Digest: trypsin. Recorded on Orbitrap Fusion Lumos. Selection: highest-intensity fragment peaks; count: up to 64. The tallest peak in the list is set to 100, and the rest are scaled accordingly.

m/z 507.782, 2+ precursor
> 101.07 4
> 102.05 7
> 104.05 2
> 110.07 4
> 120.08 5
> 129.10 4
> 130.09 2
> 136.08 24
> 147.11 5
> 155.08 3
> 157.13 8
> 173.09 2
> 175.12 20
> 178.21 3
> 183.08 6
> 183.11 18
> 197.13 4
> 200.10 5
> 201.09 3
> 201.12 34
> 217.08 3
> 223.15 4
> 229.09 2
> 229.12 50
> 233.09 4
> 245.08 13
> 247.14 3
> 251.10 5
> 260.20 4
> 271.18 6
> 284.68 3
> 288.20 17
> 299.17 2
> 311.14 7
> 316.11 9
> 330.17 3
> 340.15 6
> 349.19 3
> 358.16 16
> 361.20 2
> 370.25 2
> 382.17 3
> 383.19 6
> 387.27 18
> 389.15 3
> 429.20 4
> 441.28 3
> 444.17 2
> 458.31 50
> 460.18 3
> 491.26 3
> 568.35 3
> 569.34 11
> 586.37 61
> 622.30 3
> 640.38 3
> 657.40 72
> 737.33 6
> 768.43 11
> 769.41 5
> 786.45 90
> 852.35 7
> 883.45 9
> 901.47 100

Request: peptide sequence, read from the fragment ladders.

At charge 2+, a precursor m/z of 507.782 gives a neutral mass of 1013.549 Da.

y series read C-terminus first; origin at water plus a proton (19.018):
y1 175.12: +156.10 = R
y2 288.20: +113.08 = L/I
y3 387.27: +99.07 = V
y4 458.31: +71.04 = A
y5 586.37: +128.06 = Q
y6 657.40: +71.03 = A
y7 786.45: +129.05 = E
y8 901.47: +115.02 = D
From the last y ion to the intact peptide (MH+): 113.09 = L/I

Start at 1.007 (a proton) and follow the b series from the N-terminus:
b2 229.12: +228.11 = a gap (could be D + L/I, or E + V, or M + P, in either order)
b3 358.16: +129.04 = E
b4 429.20: +71.04 = A

It matches LDEAQAVLR, which is 1013.551 Da by calculation. The ladders do not distinguish L from I.

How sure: 99%
Annotation:
- 901.47: y8
- 786.45: y7
- 657.40: y6
- 586.37: y5
- 229.12: b2
- 458.31: y4
- 201.12: a2
- 175.12: y1
- 387.27: y3
- 288.20: y2
- 358.16: b3
- 245.08: DE internal
- 569.34: y5-NH3
- 768.43: y7-H2O
- 316.11: DEA internal
- 102.05: imm. E
- 183.08: EA-H2O internal
- 271.18: y2-NH3
- 340.15: b3-H2O
- 769.41: y7-NH3
- 200.10: AQ internal
- 101.07: imm. Q
- 429.20: b4
- 330.17: a3
- 217.08: DE-CO internal
- 640.38: y6-NH3
- 201.09: EA internal
- 441.28: y4-NH3
- 299.17: QAV internal
- 370.25: y3-NH3
- 444.17: DEAQ internal
- 173.09: EA-CO internal